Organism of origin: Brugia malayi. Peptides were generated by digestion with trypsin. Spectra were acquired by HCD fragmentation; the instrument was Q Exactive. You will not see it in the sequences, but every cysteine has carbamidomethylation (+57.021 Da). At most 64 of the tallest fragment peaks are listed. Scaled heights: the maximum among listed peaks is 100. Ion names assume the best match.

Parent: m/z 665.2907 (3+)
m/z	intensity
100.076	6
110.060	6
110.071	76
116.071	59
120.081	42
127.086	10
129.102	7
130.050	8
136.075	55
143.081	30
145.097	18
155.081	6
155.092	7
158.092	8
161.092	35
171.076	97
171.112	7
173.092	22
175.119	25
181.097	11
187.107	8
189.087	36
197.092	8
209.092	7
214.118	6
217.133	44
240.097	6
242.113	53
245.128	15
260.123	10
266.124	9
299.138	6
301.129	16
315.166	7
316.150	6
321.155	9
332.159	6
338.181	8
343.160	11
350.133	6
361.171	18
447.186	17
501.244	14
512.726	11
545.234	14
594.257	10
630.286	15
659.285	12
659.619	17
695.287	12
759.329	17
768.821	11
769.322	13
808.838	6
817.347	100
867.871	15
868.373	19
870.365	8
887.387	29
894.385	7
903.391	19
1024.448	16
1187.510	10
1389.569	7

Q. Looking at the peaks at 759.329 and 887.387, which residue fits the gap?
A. The residue matching the gap of 128.058 is glutamine (Q), residue mass 128.059.

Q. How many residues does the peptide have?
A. 16 amino acid residues.

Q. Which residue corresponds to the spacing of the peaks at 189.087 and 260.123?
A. With a residue mass of 71.037, alanine (A) matches the gap of 71.036.

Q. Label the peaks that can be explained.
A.
175.12 → y1 +R
338.18 → y2 +Y
501.24 → y3 +Y
630.29 → y4 +E
759.33 → y5 +E
887.39 → y6 +Q
1024.45 → y7 +H
512.73 → y7++
1187.51 → y8 +Y
594.26 → y8++
1389.57 → y10 +SD
695.29 → y10++
768.82 → y11++ +F
817.35 → y12++ +P
867.87 → y13++ +T
903.39 → y14++ +A
189.09 → b2 +ST
260.12 → b3 +A
361.17 → b4 +T
158.09 → y1-NH3
321.16 → y2-NH3
870.37 → y6-NH3
808.84 → y12-NH3++
894.39 → y14-H2O++
171.08 → b2-H2O
242.11 → b3-H2O
343.16 → b4-H2O
545.23 → b10-H2O++
161.09 → a2
659.29 → precursor-H2O+++
659.62 → precursor-NH3+++
145.10 → TA-CO internal
155.08 → TA-H2O internal
173.09 → TA internal
217.13 → PF-CO internal
245.13 → PF internal
266.12 → HQ internal
301.13 → YH internal
332.16 → PFS internal
350.13 → FSD internal
447.19 → PFSD internal
110.07 → imm H
120.08 → imm F
136.08 → imm Y
769.32 → y11++ isotope
868.37 → y13++ isotope

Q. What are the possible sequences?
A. STATPFSDYHQEEYYR
Confidence: 0.99

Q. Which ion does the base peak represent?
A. m/z 817.347 is y12++: the last 12 residues (PFSDYHQEEYYR), charge 2+.

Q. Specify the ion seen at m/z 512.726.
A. The annotation at m/z 512.726 is y7++, which stands for the last 7 residues (HQEEYYR), charge 2+.